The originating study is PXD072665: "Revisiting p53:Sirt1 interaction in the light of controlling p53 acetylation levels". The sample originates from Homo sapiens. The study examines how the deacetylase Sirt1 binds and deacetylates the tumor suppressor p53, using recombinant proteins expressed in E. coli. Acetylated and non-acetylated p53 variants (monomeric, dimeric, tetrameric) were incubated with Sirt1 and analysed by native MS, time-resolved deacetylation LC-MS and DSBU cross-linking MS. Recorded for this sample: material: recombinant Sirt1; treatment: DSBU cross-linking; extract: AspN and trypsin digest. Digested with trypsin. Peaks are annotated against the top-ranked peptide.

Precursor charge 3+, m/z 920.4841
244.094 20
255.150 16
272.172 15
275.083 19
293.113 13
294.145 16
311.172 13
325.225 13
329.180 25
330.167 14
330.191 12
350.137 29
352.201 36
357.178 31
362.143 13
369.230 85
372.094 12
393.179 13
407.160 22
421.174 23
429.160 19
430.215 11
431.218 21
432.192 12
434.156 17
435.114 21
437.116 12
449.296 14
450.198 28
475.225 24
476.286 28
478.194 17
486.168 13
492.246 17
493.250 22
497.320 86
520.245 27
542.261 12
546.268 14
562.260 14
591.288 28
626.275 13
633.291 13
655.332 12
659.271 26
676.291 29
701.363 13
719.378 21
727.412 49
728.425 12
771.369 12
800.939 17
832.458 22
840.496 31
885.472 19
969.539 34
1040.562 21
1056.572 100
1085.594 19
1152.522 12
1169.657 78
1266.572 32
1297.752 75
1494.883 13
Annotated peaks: 272.17 [y2 +PR], 369.23 [y3 +P], 497.32 [y4 +K], 727.41 [y6 +TE], 840.50 [y7 +I], 969.54 [y8 +E], 1056.57 [y9 +S], 1169.66 [y10 +L], 1297.75 [y11 +K], 357.18 [b4], 520.25 [b5 +Y], 719.38 [b7 +AK], 832.46 [b8 +L], 1152.52 [b10 +C(cam)C(cam)], 1266.57 [b11 +N], 352.20 [y3-NH3], 701.36 [b7-H2O], 329.18 [a4], 492.25 [a5], 244.09 [internal GGE], 275.08 [internal C(cam)N], 293.11 [internal EY], 311.17 [internal NPV], 325.23 [internal PVK], 330.17 [internal LSE], 350.14 [internal GEY], 407.16 [internal GGEY], 421.17 [internal GEYA], 431.22 [internal SEIT], 434.16 [internal LC(cam)C(cam)], 435.11 [internal C(cam)C(cam)N], 476.29 [internal YAKL]
What it could be:
1. LGGEYAKLC(cam)C(cam)NPVKLSEITEKPPR [0.99]
Mods: carbamidomethylation on C9 and carbamidomethylation on C10; Elemental formula: C120H199N33O37S2; Precursor mass error: +5.7 ppm; Bonds covered: 15 of 23; Source protein: NAD-dependent protein deacetylase sirtuin-1 (SIRT1, Q96EB6); Protein's organism: Homo sapiens; Stretches of unproven order: L1-E4, A6-K7, P12-V13, T19-E20, P23-R24